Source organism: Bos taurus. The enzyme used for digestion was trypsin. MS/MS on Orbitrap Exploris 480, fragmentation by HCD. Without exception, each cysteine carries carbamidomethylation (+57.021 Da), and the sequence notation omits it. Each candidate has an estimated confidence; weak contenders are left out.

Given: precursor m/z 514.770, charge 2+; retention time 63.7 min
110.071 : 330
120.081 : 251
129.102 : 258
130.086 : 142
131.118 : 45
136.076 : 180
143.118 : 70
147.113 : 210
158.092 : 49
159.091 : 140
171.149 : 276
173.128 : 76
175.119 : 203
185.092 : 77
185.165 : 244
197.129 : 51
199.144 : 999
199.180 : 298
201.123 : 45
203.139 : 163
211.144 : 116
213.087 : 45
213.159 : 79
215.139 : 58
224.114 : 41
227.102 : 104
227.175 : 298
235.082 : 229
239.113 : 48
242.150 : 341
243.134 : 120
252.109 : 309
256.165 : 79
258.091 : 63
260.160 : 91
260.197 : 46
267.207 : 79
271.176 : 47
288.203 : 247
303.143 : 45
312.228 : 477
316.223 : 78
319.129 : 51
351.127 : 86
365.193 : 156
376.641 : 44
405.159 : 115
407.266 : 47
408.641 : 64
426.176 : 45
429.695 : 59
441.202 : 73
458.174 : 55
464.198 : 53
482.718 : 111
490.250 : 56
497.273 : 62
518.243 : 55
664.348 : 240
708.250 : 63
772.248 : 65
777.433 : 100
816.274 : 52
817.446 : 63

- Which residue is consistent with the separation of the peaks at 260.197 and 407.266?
  The match is phenylalanine (F): gap 147.069, residue mass 147.068.

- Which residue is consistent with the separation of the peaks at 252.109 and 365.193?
  Gap: 113.084 | Match: leucine or isoleucine (L/I) | Residue mass: 113.084

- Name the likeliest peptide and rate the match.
  1. NHLPCFLK (prob. 98%)

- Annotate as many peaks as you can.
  {"imm H": 110.071, "imm F": 120.081, "y1-18": 129.102, "y1-17": 130.086, "y1": 147.113, "a2": 224.114, "b2-17": 235.082, "b2": 252.109, "y2": 260.197, "b3": 365.193, "internal PCF": 405.159, "y3": 407.266, "internal LPCF": 518.243, "y5": 664.348, "y6": 777.433}

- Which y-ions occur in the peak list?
  y1, y2, y3, y5 and y6.